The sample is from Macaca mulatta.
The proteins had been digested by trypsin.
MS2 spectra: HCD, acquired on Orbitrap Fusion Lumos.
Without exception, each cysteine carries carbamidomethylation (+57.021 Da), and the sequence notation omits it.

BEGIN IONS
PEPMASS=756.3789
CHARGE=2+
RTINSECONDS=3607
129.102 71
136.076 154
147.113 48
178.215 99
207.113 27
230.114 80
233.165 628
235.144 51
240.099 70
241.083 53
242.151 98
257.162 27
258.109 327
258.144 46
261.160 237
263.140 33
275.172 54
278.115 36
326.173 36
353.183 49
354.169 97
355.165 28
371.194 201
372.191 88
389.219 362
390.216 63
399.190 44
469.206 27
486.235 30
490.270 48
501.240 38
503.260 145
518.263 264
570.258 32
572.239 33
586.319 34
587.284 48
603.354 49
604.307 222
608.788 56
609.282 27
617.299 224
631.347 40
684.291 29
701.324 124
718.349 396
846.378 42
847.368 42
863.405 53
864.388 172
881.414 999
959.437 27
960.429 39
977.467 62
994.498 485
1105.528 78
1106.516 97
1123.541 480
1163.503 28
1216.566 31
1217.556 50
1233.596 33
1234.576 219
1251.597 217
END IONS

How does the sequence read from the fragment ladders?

Converting the precursor at m/z 756.3789 (2+) to neutral mass gives 1510.743 Da.

The y ladder begins at 19.018 (water plus a proton) and is read from the C-terminus:
y1 147.113: +128.095 = K
y2 275.172: +128.059 = Q
y4 503.260: +228.088 = maybe M + P, or N + N; order not shown
y5 604.307: +101.047 = T
y6 718.349: +114.042 = N
y7 881.414: +163.065 = Y
y8 994.498: +113.084 = L/I
y10 1251.597: +257.099 = maybe A + W, or C(+57.02) + P, or E + Q; order not shown
Step from the last y ion to MH+: 260.15 = maybe F + L/I; order not shown

b ladder, read from the N-terminal end, beginning with a proton (1.007):
b2 261.160: +260.153 = maybe F + L/I; order not shown
b3 389.219: +128.059 = Q
b4 518.263: +129.044 = E
b5 631.347: +113.084 = L/I
b? 1123.541: +492.194 = residues not identified by this step
Gap between the last b ion and the whole peptide (MH+, less water): 370.20 = residues not identified by this step

Joining the ladders at b 1123.541 and y 503.260: 114.04 = N
Joining the ladders at b 1123.541 and y 275.172: 114.04 = N

These steps get as far as <gap 260.153>QELYNTNNQK, leaving the gaps open. I and L are not distinguished.

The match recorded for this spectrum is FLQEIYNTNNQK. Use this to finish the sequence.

Gap 260.153 -> FL (260.152)
Peptide mass: 1510.742 Da (calculated).

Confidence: 99%
Annotation: y7 881.414 | a2 233.165 | y8 994.498 | b9 1123.541 | y6 718.349 | b3 389.219 | internal-QE 258.109 | b4 518.263 | b2 261.160 | y10-H2O++ 617.299 | y5 604.307 | y10-NH3 1234.576 | y10 1251.597 | internal-LQE 371.194 | y7-NH3 864.388 | imm Y 136.076 | y4 503.260 | y6-NH3 701.324 | internal-LQ 242.151 | b9-NH3 1106.516 | b3-NH3 372.191 | internal-QE-CO 230.114 | b9-H2O 1105.528 | y1-H2O 129.102 | internal-QE-H2O 240.099 | y8-NH3 977.467 | y2 275.172 | y7-H2O 863.405 | internal-LQE-H2O 353.183 | a5 603.354 | a4 490.270 | y1 147.113 | y5-NH3 587.284 | y2-NH3 258.144 | b5 631.347 | b4-NH3 501.240 | internal-YN 278.115 | y10-H2O 1233.596 | y4-NH3 486.235 | y2-H2O 257.162